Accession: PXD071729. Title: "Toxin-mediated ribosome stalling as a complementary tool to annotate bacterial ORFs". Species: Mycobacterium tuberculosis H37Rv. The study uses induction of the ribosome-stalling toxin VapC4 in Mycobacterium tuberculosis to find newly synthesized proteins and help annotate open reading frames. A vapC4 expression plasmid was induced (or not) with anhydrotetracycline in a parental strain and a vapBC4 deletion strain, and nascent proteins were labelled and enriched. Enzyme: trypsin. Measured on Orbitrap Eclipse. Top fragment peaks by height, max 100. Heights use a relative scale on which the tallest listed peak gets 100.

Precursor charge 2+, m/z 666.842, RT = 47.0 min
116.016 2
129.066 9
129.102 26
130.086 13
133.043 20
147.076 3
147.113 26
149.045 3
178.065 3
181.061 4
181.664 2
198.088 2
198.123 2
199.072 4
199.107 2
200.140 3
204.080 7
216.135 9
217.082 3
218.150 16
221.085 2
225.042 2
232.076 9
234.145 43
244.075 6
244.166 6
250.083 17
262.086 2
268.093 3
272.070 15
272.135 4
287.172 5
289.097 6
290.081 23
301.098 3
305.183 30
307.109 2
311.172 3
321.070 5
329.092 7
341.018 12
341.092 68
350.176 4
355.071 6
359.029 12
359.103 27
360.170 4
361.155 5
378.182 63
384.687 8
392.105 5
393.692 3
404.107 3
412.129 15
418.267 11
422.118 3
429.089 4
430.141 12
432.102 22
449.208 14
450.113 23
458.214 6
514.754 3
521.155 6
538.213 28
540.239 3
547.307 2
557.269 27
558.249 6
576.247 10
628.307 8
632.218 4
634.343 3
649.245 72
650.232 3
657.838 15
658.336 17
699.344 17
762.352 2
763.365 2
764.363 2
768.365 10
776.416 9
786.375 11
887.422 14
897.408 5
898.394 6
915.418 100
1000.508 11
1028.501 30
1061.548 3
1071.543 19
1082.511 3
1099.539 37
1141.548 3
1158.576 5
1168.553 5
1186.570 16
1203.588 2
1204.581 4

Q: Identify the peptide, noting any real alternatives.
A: RDGIDAASEIASK (prob. 99%)

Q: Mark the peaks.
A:
129.102 → y1-H2O
130.086 → y1-NH3
147.113 → y1
199.072 → internal SE-H2O
216.135 → y2-H2O
217.082 → internal SE
234.145 → y2
272.135 → b2
287.172 → y3-H2O
305.183 → y3
350.176 → b7^2
384.687 → b8-H2O^2
393.692 → b8^2
418.267 → y4
449.208 → b9-H2O^2
458.214 → b9^2
514.754 → b10^2
540.239 → b5-NH3
547.307 → y5
557.269 → b5
628.307 → b6
634.343 → y6
657.838 → precursor-H2O^2
658.336 → precursor-NH3^2
699.344 → b7
768.365 → b8-H2O
776.416 → y8
786.375 → b8
887.422 → a9
897.408 → b9-H2O
898.394 → b9-NH3
915.418 → b9
1000.508 → a10
1028.501 → b10
1061.548 → y11
1071.543 → a11
1082.511 → b11-NH3
1099.539 → b11
1158.576 → y12-H2O
1168.553 → b12-H2O
1186.570 → b12

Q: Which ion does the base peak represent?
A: It is b9 at m/z 915.418: the first 9 residues (RDGIDAASE), charge 1+.

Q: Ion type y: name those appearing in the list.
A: y1, y2, y3, y4, y5, y6, y8 and y11.